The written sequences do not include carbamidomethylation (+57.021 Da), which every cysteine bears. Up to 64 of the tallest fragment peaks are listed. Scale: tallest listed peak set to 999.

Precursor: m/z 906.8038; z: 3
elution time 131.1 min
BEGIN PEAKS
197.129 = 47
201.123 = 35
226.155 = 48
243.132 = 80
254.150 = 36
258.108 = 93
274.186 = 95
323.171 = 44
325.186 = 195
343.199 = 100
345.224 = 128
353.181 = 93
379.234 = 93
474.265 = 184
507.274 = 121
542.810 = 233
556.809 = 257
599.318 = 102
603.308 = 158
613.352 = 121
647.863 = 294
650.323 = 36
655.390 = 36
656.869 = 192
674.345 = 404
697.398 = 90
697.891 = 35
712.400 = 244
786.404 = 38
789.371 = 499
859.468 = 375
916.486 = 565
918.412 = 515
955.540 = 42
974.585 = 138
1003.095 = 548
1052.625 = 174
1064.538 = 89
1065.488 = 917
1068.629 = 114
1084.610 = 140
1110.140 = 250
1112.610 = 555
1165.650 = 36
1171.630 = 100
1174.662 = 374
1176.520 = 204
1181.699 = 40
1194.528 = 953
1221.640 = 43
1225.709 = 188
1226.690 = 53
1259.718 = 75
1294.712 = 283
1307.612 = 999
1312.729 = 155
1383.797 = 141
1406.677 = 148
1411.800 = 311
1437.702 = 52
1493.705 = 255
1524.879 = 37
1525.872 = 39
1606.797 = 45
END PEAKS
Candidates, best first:
1) IAREEIFGPVLSVIEFEDAEEAVR: 99%
Formula: C122H192N30O40
Calculated mass: 2717.3912 Da
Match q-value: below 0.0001
Protein's organism: Pseudomonas aeruginosa
Measured neutral mass: 2717.390 Da
Assigned peaks:
mz,ion
197.129,internal PV
201.123,internal LS
243.132,internal EI
254.150,internal GPV
274.186,y2
345.224,y3
474.265,y4
507.274,b9++
556.809,b10++
599.318,b5
603.308,y5
613.352,b11++
647.863,b12-H2O++
656.869,b12++
674.345,y6
697.398,b13-H2O++
697.891,b13-NH3++
712.400,b6
789.371,y7
859.468,b7
916.486,b8
918.412,y8
1065.488,y9
1084.610,a10
1112.610,b10
1176.520,y10-H2O
1194.528,y10
1225.709,b11
1294.712,b12-H2O
1307.612,y11
1312.729,b12
1383.797,a13
1406.677,y12
1411.800,b13
1493.705,y13
1524.879,b14
1525.872,b14 isotope
1606.797,y14

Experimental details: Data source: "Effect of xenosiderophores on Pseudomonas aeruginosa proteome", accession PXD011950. The specimen is from Pseudomonas aeruginosa PAO1. The study asks how Pseudomonas aeruginosa changes its proteome when it senses siderophores made by other microbes (xenosiderophores). PAO1 was grown under iron starvation with or without different xenosiderophores, and cell lysates were analysed by shotgun proteomics in biological triplicates. Sample details: strain: PAO1; material: cell lysate; medium: iron-starvation medium. Protease: trypsin. Instrument: Q Exactive.